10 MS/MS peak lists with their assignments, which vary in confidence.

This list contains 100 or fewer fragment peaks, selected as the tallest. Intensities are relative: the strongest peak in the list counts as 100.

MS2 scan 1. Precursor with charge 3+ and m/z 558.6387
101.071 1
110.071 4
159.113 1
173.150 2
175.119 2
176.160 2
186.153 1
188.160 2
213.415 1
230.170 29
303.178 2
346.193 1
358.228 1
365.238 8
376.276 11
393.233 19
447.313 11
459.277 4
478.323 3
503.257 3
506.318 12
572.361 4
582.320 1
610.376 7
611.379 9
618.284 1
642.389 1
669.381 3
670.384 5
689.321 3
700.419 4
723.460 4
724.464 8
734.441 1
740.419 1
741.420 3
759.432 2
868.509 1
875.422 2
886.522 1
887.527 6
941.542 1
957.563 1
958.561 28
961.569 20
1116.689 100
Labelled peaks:
- 175.119: y1 +R
- 303.178: y2 +Q
- 503.257: y4 +AE
- 618.284: y5 +D
- 689.321: y6 +A
- 875.422: y8 +SV
- 358.228: b1 +(+229.16)-Q
- 459.277: b2 +T
- 572.361: b3 +L
- 700.419: b4 +Q
- 886.522: b6 +VS
- 868.509: b6-H2O
- 101.071: Imm-Q
- 230.170: cleaved tag
Top candidate: (+229.16)-QTLQVSVADAEQR
Match probability: 0.90

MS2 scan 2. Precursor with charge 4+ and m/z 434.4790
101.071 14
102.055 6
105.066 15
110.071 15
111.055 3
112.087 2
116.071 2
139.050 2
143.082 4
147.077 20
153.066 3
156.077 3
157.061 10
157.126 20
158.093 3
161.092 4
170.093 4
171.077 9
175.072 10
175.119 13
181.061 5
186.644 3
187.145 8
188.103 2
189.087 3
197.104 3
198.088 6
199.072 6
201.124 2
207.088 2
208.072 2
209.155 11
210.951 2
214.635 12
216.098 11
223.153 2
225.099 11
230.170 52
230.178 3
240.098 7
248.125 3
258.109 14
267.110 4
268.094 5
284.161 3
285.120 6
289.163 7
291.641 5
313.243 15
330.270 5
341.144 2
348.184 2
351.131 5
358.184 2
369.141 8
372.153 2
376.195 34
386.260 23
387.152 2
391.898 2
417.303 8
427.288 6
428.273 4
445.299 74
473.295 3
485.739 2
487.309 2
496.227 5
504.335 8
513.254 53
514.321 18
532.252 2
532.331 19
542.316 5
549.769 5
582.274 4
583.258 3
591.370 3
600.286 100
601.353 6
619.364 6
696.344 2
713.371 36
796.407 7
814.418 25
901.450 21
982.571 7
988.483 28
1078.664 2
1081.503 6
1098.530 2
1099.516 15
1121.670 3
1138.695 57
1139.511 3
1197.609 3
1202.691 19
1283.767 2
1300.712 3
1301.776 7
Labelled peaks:
- 175.119: y1 +R
- 289.163: y2 +N
- 376.195: y3 +S
- 513.254: y4 +H
- 600.286: y5 +S
- 713.371: y6 +L
- 814.418: y7 +T
- 901.450: y8 +S
- 988.483: y9 +S
- 445.299: b2 +SK(+229.16)
- 223.153: b2 2+
- 532.331: b3 +S
- 619.364: b4 +S
- 158.093: y1-NH3
- 358.184: y3-H2O
- 496.227: y4-NH3
- 248.125: y4-H2O 2+
- 582.274: y5-H2O
- 583.258: y5-NH3
- 291.641: y5-H2O 2+
- 696.344: y6-NH3
- 348.184: y6-H2O 2+
- 796.407: y7-H2O
- 485.739: y9-H2O 2+
- 1098.530: y10-H2O
- 1099.516: y10-NH3
- 549.769: y10-H2O 2+
- 427.288: b2-H2O
- 428.273: b2-NH3
- 514.321: b3-H2O
- 601.353: b4-H2O
- 417.303: a2
- 504.335: a3
- 591.370: a4
- 147.077: internal SS-CO
- 157.061: internal SS-H2O
- 161.092: internal ST-CO
- 171.077: internal ST-H2O
- 175.072: internal SS
- 188.103: internal SQ-CO
- 189.087: internal ST
- 197.104: internal SH-CO
- 198.088: internal SQ-H2O
- 201.124: internal LS
- 207.088: internal SH-H2O
- 216.098: internal SQ
- 225.099: internal SH
- 101.071: Imm-Q
- 110.071: Imm-H
- 112.087: Imm-R-NH3
- 230.170: cleaved tag
Top candidate: SK(+229.16)SSQSSTLSHSNR
Match probability: 0.99

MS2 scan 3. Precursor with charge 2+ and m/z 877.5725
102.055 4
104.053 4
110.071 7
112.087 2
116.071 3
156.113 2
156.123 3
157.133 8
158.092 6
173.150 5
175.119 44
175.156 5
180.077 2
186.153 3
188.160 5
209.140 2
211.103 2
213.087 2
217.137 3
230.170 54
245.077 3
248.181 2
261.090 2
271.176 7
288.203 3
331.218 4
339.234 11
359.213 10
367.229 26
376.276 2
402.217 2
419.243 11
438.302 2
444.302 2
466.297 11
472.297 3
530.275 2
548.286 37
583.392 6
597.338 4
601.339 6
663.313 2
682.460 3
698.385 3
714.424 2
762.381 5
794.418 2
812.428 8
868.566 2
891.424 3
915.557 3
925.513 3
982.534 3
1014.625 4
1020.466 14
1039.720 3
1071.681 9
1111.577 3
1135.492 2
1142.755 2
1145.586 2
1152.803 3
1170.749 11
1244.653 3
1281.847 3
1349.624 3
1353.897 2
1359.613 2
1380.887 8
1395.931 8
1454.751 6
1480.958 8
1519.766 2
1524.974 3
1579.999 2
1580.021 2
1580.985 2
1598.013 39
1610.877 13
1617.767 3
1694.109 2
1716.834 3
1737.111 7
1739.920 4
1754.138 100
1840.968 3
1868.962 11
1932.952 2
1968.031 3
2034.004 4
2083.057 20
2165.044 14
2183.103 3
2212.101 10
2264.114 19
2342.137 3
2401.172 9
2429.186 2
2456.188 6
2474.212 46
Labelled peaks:
- 175.119: y1 +R
- 583.392: y5
- 682.460: y6 +V
- 1039.720: y7 +K(+229.16)
- 1152.803: y8 +L
- 1281.847: y9 +E
- 359.213: b1 +(+229.16)-E
- 472.297: b2 +L
- 601.339: b3 +E
- 714.424: b4 +L
- 1071.681: b5 +K(+229.16)
- 1170.749: b6 +V
- 1380.887: b8 +PL
- 158.092: y1-NH3
- 331.218: a1
- 444.302: a2
- 1142.755: a6
- 102.055: Imm-E
- 112.087: Imm-R-NH3
- 230.170: cleaved tag
Top candidate: (+229.16)-ELELK(+229.16)VPLVVR picked at isotope +1
Match probability: 0.99

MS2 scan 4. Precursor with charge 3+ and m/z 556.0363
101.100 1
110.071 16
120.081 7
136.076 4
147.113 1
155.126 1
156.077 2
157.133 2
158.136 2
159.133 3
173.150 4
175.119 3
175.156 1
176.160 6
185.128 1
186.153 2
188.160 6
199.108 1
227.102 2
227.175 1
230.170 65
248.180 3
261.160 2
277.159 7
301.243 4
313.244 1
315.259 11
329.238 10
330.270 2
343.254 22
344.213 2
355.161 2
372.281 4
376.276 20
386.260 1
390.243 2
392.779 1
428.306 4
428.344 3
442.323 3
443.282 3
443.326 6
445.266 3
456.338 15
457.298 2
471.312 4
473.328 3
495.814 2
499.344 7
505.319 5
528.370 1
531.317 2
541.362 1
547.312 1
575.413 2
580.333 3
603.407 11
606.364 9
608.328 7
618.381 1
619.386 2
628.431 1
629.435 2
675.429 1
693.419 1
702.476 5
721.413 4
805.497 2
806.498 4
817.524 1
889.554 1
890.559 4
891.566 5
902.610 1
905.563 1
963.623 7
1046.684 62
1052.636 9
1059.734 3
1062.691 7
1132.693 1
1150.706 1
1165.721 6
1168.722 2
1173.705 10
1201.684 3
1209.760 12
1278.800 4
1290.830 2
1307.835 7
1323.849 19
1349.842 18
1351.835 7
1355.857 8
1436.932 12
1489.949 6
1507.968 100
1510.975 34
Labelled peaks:
- 376.276: y1 +K(+229.16)
- 505.319: y2 +E
- 606.364: y3 +T
- 963.623: y4 +K(+229.16)
- 1062.691: y5 +V
- 1209.760: y6 +F
- 343.254: b1 +(+229.16)-L
- 456.338: b2 +L
- 603.407: b3 +F
- 702.476: b4 +V
- 1059.734: b5 +K(+229.16)
- 315.259: a1
- 428.344: a2
- 575.413: a3
- 120.081: Imm-F
- 230.170: cleaved tag
Top candidate: (+229.16)-LLFVK(+229.16)TEK(+229.16) picked at isotope +1
Match probability: 0.99

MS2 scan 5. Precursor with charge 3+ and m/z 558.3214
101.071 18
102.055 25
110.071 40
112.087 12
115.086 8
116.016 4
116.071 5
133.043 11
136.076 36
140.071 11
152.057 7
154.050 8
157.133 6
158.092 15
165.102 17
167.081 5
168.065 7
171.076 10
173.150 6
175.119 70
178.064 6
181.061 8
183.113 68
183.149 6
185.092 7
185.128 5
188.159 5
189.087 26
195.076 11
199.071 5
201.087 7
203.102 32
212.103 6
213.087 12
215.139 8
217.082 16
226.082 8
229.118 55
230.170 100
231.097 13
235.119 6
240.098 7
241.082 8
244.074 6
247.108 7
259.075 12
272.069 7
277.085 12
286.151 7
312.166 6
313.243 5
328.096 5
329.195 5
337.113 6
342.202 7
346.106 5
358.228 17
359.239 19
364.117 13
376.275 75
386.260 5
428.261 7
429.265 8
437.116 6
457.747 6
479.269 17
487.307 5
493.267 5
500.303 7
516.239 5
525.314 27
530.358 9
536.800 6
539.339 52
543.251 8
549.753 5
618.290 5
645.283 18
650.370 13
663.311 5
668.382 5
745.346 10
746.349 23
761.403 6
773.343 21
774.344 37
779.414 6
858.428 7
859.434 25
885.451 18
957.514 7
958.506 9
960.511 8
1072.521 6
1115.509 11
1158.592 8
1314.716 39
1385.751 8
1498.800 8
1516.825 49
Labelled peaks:
- 175.119: y1 +R
- 359.239: y3 +AL
- 358.228: b1 +(+229.16)-Q
- 429.265: b2 +A
- 500.303: b3 +A
- 1314.716: b8
- 1385.751: b9 +A
- 158.092: y1-NH3
- 101.071: Imm-Q
- 112.087: Imm-R-NH3
- 230.170: cleaved tag
Top candidate: (+229.16)-QAANK(+229.16)NNDALR
Match probability: 0.60
Runners-up: another sequence or form 0.40

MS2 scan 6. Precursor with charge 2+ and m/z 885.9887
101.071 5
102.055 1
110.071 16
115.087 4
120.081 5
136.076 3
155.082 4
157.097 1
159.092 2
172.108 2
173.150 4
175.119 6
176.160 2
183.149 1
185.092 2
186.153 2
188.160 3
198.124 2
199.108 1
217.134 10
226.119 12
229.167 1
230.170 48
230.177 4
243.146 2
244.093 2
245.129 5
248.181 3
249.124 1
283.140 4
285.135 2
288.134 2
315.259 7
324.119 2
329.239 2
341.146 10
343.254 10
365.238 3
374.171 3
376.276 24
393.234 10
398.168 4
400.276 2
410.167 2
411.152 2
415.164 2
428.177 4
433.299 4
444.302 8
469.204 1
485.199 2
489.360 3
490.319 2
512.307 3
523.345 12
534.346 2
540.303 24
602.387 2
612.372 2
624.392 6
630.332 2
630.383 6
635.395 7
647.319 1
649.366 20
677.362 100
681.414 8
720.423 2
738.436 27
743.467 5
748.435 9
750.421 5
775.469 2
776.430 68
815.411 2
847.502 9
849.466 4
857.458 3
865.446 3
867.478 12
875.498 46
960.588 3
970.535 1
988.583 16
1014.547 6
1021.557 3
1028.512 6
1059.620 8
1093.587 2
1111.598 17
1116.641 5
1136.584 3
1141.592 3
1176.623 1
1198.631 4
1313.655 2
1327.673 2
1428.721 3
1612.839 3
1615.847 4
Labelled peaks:
- 376.276: y1 +K(+229.16)
- 433.299: y2 +G
- 534.346: y3 +T
- 635.395: y4 +T
- 750.421: y5 +N(+0.98)
- 865.446: y6 +D
- 1028.512: y7 +Y
- 1141.592: y8 +L
- 1327.673: y9 +W
- 1428.721: y10 +T
- 343.254: b1 +(+229.16)-I
- 444.302: b2 +T
- 630.383: b3 +W
- 743.467: b4 +L
- 1021.557: b6 +YD
- 1136.584: b7 +N(+0.98)
- 612.372: b3-H2O
- 315.259: a1
- 602.387: a3
- 136.076: Imm-Y
- 159.092: Imm-W
- 230.170: cleaved tag
Top candidate: (+229.16)-ITWLYDN(+0.98)TTGK(+229.16)
Match probability: 0.90

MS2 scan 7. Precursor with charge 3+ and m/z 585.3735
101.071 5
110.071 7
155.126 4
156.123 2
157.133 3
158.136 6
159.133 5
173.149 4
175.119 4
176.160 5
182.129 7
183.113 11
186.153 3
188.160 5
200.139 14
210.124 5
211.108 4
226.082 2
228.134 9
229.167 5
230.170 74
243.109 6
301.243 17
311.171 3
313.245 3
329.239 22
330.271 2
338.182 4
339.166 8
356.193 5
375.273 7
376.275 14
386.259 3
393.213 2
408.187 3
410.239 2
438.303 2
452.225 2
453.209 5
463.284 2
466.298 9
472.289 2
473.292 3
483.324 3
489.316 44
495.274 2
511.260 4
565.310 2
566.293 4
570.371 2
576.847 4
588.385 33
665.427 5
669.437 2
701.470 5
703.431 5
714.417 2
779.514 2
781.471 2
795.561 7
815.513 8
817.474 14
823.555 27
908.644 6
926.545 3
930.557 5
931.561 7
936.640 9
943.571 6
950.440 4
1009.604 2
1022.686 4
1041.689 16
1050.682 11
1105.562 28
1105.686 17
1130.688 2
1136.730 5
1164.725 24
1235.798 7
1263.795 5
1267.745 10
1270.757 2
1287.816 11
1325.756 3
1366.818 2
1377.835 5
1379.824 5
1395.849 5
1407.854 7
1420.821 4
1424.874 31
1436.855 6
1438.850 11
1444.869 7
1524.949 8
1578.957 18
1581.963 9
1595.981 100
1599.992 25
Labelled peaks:
- 376.275: y1 +K(+229.16)
- 703.431: y4 +NVN
- 817.474: y5 +N
- 930.557: y6 +I
- 1287.816: y7 +K(+229.16)
- 1424.874: y8 +H
- 329.239: b1 +(+229.16)-V
- 466.298: b2 +H
- 823.555: b3 +K(+229.16)
- 936.640: b4 +I
- 1050.682: b5 +N
- 1164.725: b6 +N
- 1263.795: b7 +V
- 1377.835: b8 +N
- 473.292: y2-NH3
- 1407.854: y8-NH3
- 301.243: a1
- 438.303: a2
- 795.561: a3
- 908.644: a4
- 1022.686: a5
- 1136.730: a6
- 1235.798: a7
- 110.071: Imm-H
- 230.170: cleaved tag
- 931.561: y6 13C
Top candidate: (+229.16)-VHK(+229.16)INNVNK(+229.16) picked at isotope +1
Match probability: 0.99

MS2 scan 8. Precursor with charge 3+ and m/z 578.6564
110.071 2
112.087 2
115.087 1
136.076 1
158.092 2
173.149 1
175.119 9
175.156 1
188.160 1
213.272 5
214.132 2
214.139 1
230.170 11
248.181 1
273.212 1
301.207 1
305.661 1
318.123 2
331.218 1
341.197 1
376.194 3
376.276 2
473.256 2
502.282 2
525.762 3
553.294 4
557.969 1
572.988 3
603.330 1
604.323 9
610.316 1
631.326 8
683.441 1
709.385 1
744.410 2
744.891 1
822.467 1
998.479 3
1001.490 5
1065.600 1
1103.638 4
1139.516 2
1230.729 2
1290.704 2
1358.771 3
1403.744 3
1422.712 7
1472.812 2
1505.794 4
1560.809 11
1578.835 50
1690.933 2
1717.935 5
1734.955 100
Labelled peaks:
- 175.119: y1 +R
- 376.194: y3 +NS
- 1103.638: y7
- 1403.744: y10 +NGE
- 331.218: b1 +(+229.16)-T
- 502.282: b3 +NG
- 631.326: b4 +E
- 744.410: b5 +I
- 1358.771: b8 +QK(+229.16)E
- 1472.812: b9 +N
- 158.092: y1-NH3
- 603.330: a4
- 112.087: Imm-R-NH3
- 230.170: cleaved tag
Top candidate: (+229.16)-TNGEIQK(+229.16)ENSR
Match probability: 0.90

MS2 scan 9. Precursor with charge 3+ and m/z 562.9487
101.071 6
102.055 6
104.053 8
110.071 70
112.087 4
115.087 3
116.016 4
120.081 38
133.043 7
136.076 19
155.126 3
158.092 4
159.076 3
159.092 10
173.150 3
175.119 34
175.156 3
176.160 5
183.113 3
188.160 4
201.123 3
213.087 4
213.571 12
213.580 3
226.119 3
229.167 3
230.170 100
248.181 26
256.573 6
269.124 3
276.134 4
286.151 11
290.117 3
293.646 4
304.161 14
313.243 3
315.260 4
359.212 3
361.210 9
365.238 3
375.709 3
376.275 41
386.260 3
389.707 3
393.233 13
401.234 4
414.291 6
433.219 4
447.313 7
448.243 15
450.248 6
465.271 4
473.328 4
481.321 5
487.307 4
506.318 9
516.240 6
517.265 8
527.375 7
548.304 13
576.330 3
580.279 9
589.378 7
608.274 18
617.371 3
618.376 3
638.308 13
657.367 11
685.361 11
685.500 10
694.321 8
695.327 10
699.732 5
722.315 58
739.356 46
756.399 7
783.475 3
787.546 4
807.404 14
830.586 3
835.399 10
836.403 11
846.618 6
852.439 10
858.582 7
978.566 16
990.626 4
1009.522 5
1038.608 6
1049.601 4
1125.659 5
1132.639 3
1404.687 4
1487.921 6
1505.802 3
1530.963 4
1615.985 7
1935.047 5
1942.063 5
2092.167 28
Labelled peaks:
- 175.119: y1 +R
- 450.248: y3 +FQ
- 638.308: y5 +GM
- 739.356: y6 +T
- 852.439: y7 +I
- 361.210: b1 +(+229.16)-M
- 448.243: b2 +S
- 608.274: b3 +C(+57.02)
- 722.315: b4 +N
- 835.399: b5 +L
- 158.092: y1-NH3
- 286.151: y2-NH3
- 433.219: y3-NH3
- 580.279: a3
- 694.321: a4
- 807.404: a5
- 290.117: internal TGM
- 101.071: Imm-Q
- 104.053: Imm-M
- 112.087: Imm-R-NH3
- 120.081: Imm-F
- 133.043: Imm-C(cam)
- 230.170: cleaved tag
- 836.403: b5 13C
Top candidate: (+229.16)-MSC(+57.02)NLITGMFQR
Match probability: 0.99

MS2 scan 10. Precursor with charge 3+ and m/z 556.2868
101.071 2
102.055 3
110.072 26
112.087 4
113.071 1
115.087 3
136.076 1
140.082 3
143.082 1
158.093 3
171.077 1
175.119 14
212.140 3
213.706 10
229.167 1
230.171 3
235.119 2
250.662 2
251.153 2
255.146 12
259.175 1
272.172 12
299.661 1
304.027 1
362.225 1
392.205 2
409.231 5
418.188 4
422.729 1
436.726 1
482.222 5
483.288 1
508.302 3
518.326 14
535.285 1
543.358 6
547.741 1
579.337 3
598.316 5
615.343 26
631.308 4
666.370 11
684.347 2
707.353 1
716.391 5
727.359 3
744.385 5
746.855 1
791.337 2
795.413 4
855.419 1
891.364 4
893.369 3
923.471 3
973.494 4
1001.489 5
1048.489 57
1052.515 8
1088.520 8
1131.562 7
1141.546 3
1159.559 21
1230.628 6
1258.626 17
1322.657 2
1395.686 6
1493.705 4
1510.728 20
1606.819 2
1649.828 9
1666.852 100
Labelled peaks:
- 175.119: y1 +R
- 272.172: y2 +P
- 409.231: y3 +H
- 508.302: y4 +V
- 579.337: y5 +A
- 666.370: y6 +S
- 795.413: y7 +E
- 923.471: y8 +Q
- 1052.515: y9 +E
- 250.662: b2 2+ +(+229.16)-NR
- 615.343: b3 +N(+0.98)
- 744.385: b4 +E
- 436.726: b5 2+ +Q
- 1001.489: b6 +E
- 1088.520: b7 +S
- 1159.559: b8 +A
- 1258.626: b9 +V
- 1395.686: b10 +H
- 158.093: y1-NH3
- 255.146: y2-NH3
- 392.205: y3-NH3
- 483.288: b2-NH3
- 598.316: b3-NH3
- 299.661: b3-NH3 2+
- 727.359: b4-NH3
- 855.419: b5-NH3
- 1141.546: b8-H2O
- 716.391: a4
- 973.494: a6
- 1131.562: a8
- 1230.628: a9
- 1666.852: p
- 235.119: internal HP
- 101.071: Imm-Q
- 102.055: Imm-E
- 110.072: Imm-H
- 112.087: Imm-R-NH3
- 230.171: cleaved tag
Top candidate: (+229.16)-NRN(+0.98)EQESAVHPR
Match probability: 0.98

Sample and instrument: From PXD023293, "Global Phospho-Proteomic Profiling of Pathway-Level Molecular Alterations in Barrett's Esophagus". The sample was taken from Homo sapiens. Pilot study mapping proteome and phosphoproteome changes in Barrett's esophagus lesions versus paired adjacent normal squamous tissue and biopsies from non-Barrett's patients. Two cohorts of ten biopsies each (discovery, deeply fractionated; validation, shallow) were TMT-multiplexed, with phosphopeptide enrichment. Digestion was done with trypsin. The instrument in this experiment was Q Exactive HF-X. Fragment m/z values are singly charged equivalents where a charge could be assigned, and as recorded otherwise.